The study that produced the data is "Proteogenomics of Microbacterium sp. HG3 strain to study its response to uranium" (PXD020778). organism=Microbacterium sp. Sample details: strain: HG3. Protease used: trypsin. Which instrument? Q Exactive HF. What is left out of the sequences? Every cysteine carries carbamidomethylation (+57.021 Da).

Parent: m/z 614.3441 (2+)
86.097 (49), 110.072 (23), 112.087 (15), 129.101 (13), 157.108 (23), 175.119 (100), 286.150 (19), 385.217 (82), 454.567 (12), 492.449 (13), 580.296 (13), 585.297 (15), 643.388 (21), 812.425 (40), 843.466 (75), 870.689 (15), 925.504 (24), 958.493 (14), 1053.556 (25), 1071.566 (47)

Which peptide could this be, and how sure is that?
RIDAEGVALQR
Posterior probability: 85%
Could also be: RLDAEGVALQR, 10%

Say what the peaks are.
175.119 is y1, 385.217 is b3, 843.466 is y8, 86.097 is immonium L/I, 1071.566 is y10, 812.425 is b8, 1053.556 is b10, 925.504 is b9, 157.108 is y1-H2O, 643.388 is y6, 286.150 is y2-NH3, 112.087 is immonium R-NH3, 585.297 is b5, 958.493 is y9

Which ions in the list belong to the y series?
y1, y6, y8, y9 and y10.

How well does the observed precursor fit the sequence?
Theoretical m/z 614.3438; mass error +0.4 ppm.

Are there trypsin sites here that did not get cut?
Missed cleavage count: 1; located after R1.

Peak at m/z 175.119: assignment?
m/z: 175.119 | Ion: y1 | Description: the last residue (R), charge 1+